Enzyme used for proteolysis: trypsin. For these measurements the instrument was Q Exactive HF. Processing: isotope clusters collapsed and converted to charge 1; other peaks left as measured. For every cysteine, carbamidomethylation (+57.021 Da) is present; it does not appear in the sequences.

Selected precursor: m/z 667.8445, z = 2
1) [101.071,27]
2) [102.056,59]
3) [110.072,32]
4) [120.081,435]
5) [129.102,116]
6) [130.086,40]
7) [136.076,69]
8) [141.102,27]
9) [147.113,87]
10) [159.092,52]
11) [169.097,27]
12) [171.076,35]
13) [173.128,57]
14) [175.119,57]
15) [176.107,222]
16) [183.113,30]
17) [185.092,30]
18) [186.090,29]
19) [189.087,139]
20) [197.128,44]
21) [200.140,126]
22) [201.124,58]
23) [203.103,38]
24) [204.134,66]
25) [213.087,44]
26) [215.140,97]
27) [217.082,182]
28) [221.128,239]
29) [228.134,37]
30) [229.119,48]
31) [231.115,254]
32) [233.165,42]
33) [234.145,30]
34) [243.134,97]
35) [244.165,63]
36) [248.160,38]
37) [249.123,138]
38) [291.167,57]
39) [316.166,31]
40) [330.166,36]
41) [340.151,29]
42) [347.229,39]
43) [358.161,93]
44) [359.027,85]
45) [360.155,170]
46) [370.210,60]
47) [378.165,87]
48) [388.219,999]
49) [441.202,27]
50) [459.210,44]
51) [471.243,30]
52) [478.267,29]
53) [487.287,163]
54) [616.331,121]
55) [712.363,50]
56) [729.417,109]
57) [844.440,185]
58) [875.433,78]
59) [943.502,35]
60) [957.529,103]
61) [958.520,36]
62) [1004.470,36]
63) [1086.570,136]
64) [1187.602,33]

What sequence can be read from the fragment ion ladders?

The neutral mass of the precursor (m/z 667.8445, 2+) is 1333.674 Da.

In the y series, reading runs from the C-terminus and begins at water plus a proton (19.018):
y1 147.113: +128.095 = K
y2 204.134: +57.021 = G
y3 291.167: +87.033 = S
y4 388.219: +97.052 = P
y5 487.287: +99.068 = V
y6 616.331: +129.044 = E
y7 729.417: +113.086 = L/I
y8 844.440: +115.023 = D
y9 957.529: +113.089 = L/I
y10 1086.570: +129.041 = E
How far from the last y ion to MH+? 248.11 = possibly F + T

b series from the N-terminal end, starting value H+ (1.007):
b2 249.123: +248.116 = possibly F + T
b3 378.165: +129.042 = E

Partial sequence: [248.116]ELDLEVPSGK. I and L are not distinguished.

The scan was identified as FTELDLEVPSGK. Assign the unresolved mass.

Gap 248.116 -> FT (248.116)
Its calculated mass is 1333.677 Da, and the precursor gives 1333.674.

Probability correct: 0.99
Matched peaks: 147.11 = y1, 204.13 = y2, 291.17 = y3, 388.22 = y4, 487.29 = y5, 616.33 = y6, 729.42 = y7, 844.44 = y8, 957.53 = y9, 1086.57 = y10, 249.12 = b2, 378.17 = b3, 129.10 = y1-18, 130.09 = y1-17, 370.21 = y4-18, 231.12 = b2-18, 360.16 = b3-18, 221.13 = a2, 185.09 = internal-PS, 197.13 = internal-VP, 201.12 = internal-LD-28, 215.14 = internal-EL-28, 229.12 = internal-LD, 243.13 = internal-EL, 340.15 = internal-ELD-18, 358.16 = internal-ELD, 459.21 = internal-TELD, 471.24 = internal-ELDL, 102.06 = immonium E, 120.08 = immonium F